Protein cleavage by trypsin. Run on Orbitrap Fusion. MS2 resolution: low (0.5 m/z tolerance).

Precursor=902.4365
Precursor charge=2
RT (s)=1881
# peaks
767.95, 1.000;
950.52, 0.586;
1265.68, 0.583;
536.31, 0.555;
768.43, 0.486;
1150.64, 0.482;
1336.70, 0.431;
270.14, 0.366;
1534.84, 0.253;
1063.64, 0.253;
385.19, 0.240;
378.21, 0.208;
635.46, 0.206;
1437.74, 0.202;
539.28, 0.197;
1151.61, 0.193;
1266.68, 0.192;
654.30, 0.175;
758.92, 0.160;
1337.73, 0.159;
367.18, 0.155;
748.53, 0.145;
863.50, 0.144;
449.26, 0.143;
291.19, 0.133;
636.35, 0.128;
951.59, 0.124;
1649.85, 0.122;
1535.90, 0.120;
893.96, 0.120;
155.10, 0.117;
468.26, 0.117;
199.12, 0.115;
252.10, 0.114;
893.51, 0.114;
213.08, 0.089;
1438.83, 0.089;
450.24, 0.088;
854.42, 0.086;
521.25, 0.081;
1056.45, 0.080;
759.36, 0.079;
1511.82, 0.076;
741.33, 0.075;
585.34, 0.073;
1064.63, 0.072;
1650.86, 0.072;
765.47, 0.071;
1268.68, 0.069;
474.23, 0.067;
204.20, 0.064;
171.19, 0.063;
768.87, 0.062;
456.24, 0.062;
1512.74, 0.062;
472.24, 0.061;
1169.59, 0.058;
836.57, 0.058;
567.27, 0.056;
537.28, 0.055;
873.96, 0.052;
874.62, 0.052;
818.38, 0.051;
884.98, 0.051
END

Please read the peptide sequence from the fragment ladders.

The precursor at m/z 902.4365, charge 2+, has a neutral mass of 1802.858 Da.

Beginning at water plus a proton (19.018), read the y ions from the C-terminus:
y2 204.20: +185.18 = perhaps A + N, or G + K/Q (order unknown)
y3 291.19: +86.99 = S
y4 378.21: +87.02 = S
y5 449.26: +71.05 = A
y6 536.31: +87.05 = S
y7 635.46: +99.15 = V
y8 748.53: +113.07 = L/I
y9 863.50: +114.97 = D
y10 950.52: +87.02 = S
y11 1063.64: +113.12 = L/I
y12 1150.64: +87.00 = S
y13 1265.68: +115.04 = D
y14 1336.70: +71.02 = A
y15 1437.74: +101.04 = T
y16 1534.84: +97.10 = P
y17 1649.85: +115.01 = D
The whole peptide (MH+) lies 154.02 above the last y ion, matching perhaps G + P (order unknown)

The b-ion series, read from the N-terminus, with a start of 1.007 (one proton):
b2 155.10: +154.09 = perhaps G + P (order unknown)
b3 270.14: +115.04 = D
b4 367.18: +97.04 = P
b5 468.26: +101.08 = T
b6 539.28: +71.02 = A
b7 654.30: +115.02 = D
b8 741.33: +87.03 = S
b9 854.42: +113.09 = L/I
b11 1056.45: +202.03 = perhaps A + M, or D + S, or T + T (order unknown)
b12 1169.59: +113.14 = L/I
b13 1268.68: +99.09 = V

Reading, N- to C-terminus: [gap 154.09]DPTADSLSDLVSASS[gap 185.18] (unresolved stretches are given as masses). L is written for L/I.

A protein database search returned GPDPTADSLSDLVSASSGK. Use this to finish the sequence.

- GP: calculated 154.074, observed 154.09
- GK: calculated 185.116, observed 185.18
The peptide's calculated mass is 1802.853 Da.

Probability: 0.99
What each peak is:
  767.95 y16^2+
  950.52 y10
  1265.68 y13
  536.31 y6
  1150.64 y12
  1336.70 y14
  270.14 b3
  1534.84 y16
  1063.64 y11
  378.21 y4
  635.46 y7
  1437.74 y15
  539.28 b6
  1266.68 y13 isotope
  654.30 b7
  758.92 y16-H2O^2+
  1337.73 y14 isotope
  367.18 b4
  748.53 y8
  863.50 y9
  449.26 y5
  291.19 y3
  951.59 y10 isotope
  1649.85 y17
  1535.90 y16 isotope
  155.10 b2
  468.26 b5
  252.10 b3-H2O
  893.51 precursor-H2O^2+
  1438.83 y15 isotope
  854.42 b9
  521.25 b6-H2O
  1056.45 b11
  741.33 b8
  1064.63 y11 isotope
  1650.86 y17 isotope
  1268.68 b13
  204.20 y2
  1169.59 b12
  537.28 y6 isotope
  873.96 y18^2+